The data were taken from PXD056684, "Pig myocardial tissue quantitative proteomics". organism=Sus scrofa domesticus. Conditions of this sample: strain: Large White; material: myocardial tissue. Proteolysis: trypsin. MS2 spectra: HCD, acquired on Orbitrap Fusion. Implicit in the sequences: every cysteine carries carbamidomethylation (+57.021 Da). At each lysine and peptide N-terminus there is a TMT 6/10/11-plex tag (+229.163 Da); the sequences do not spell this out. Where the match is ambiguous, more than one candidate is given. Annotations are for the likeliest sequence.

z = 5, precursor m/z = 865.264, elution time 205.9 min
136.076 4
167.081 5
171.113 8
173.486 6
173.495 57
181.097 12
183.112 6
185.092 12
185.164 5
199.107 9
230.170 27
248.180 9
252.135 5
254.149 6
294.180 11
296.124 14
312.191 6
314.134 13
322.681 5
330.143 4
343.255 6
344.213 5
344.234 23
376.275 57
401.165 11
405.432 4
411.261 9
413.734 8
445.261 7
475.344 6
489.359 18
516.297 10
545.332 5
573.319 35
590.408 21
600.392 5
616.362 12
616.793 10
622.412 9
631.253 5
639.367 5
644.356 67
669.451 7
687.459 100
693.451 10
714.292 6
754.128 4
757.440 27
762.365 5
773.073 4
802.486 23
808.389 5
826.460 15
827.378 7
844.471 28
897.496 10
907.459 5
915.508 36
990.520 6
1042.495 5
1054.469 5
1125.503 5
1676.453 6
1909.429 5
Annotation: 376.275 (y1 +K), 489.359 (y2 +I), 590.408 (y3 +T), 687.459 (y4 +P), 344.234 (y4++), 802.486 (y5 +D), 344.213 (b1 +N), 445.261 (b2 +T), 516.297 (b3 +A), 573.319 (b4 +G), 644.356 (b5 +A), 757.440 (b6 +I), 844.471 (b7 +S), 915.508 (b8 +A), 669.451 (y4-H2O), 826.460 (b7-H2O), 897.496 (b8-H2O), 616.362 (a5), 167.081 (PS-H2O internal), 171.113 (PT-CO internal), 181.097 (PT-H2O internal), 185.092 (PS internal), 199.107 (PT internal), 294.180 (PTI-H2O internal), 296.124 (PSE-H2O internal), 312.191 (PTI internal), 314.134 (PSE internal), 401.165 (PSES internal), 411.261 (PTIV internal), 631.253 (PSESTE internal), 639.367 (PTIVLD internal), 762.365 (CKDE internal), 136.076 (Imm-Y), 230.170 (intact tag)
ID: NTAGAISAPSESTETIICKDEYEAPTIVLDPTIK [90%]
Formula: C181[13C]12H316N41[15N]3O64S
Share of listed intensity explained: 74%